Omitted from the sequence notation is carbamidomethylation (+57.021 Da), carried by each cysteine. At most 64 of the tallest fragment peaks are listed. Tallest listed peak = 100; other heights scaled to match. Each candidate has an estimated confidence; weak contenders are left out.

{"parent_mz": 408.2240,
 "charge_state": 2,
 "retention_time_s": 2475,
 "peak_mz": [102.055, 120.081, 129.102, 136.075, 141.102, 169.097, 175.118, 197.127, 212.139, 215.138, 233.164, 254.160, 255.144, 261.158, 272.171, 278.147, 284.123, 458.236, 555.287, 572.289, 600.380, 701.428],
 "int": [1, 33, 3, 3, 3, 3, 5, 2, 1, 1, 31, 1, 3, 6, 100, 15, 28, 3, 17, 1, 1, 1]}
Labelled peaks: 120.081 [Imm-F] | 141.102 [internal PA-CO] | 169.097 [internal PA] | 175.118 [y(1)] | 233.164 [a(2)] | 254.160 [y(2)-H2O] | 255.144 [y(2)-NH3] | 261.158 [b(2)] | 272.171 [y(2)] | 278.147 [y(5)^2] | 284.123 [internal PAD] | 458.236 [y(4)] | 555.287 [y(5)]
Possible identities:
- FLPADPR (almost certain, 98%)
Modified residues: none; Mass error: -0.4 ppm; Matched intensity: 94%; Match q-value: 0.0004; Protein: Glutathione S-transferase (AXG93_3846s1010, A0A176VKM0); Protein's organism: Marchantia polymorpha; Neutral mass: 814.433 Da

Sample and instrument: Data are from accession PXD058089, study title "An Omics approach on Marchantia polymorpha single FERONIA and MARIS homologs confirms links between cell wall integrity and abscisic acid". Species sampled: Marchantia polymorpha. Experimental condition: run type: fraction series; material: thallus with rhizoids; pooled conditions: Tak-1, Tak-2, Mpfer-1, Mpmri-1; extract: strong cation exchange fractionation; fraction: SCX fraction 6. The sample was digested using trypsin. Peptides were fragmented with HCD and the spectra were recorded on Q Exactive Plus.